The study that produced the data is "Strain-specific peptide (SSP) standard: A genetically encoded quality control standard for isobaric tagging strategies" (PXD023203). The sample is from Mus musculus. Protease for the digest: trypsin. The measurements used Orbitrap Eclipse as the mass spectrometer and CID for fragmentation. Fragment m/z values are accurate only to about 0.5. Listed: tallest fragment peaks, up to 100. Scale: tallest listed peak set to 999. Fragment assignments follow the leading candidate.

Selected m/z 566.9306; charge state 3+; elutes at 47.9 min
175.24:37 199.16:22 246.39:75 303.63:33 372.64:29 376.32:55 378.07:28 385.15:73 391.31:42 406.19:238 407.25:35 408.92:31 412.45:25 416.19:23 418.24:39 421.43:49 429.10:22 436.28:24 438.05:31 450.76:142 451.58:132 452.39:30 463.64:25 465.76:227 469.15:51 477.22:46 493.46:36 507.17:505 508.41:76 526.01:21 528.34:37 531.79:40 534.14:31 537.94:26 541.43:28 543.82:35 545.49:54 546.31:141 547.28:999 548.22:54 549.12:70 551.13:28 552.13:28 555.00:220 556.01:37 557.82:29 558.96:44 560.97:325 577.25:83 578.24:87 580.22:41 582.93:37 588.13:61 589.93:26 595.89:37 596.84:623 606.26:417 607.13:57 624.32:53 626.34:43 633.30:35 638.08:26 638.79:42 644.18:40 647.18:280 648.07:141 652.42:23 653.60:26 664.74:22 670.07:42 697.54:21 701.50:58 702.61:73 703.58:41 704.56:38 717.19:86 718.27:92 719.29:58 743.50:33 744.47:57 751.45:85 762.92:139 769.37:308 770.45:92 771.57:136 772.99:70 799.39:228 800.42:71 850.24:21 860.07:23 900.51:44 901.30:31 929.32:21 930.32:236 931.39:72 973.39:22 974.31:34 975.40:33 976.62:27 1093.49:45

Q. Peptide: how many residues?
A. 11 residues.

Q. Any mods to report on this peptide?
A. Yes. On the peptide: a TMTpro tag on the N-terminus and carbamidomethylation on C9.

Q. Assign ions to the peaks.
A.
| m/z | ion |
|---|---|
| 303.63 | y5 2+ |
| 385.15 | y6 2+ |
| 406.19 | y3 |
| 407.25 | y3 isotope |
| 450.76 | y7 2+ |
| 465.76 | b5 2+ |
| 507.17 | y4 |
| 547.28 | b6 2+ |
| 560.97 | precursor-H2O 3+ |
| 596.84 | b7 2+ |
| 606.26 | y5 |
| 607.13 | y5 isotope |
| 647.18 | b8 2+ |
| 718.27 | b9-H2O 2+ |
| 762.92 | b10 2+ |
| 769.37 | y6 |
| 770.45 | y6 isotope |
| 799.39 | b4 |
| 800.42 | b4 isotope |
| 930.32 | b5 |
| 931.39 | b5 isotope |
| 1093.49 | b6 |

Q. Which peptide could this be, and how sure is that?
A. [TMTpro]-DYSEMYVTC[Carbamidomethyl]AR (confidence 0.99)

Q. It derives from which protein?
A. Regucalcin (Rgn, Q64374), residues 254 to 264.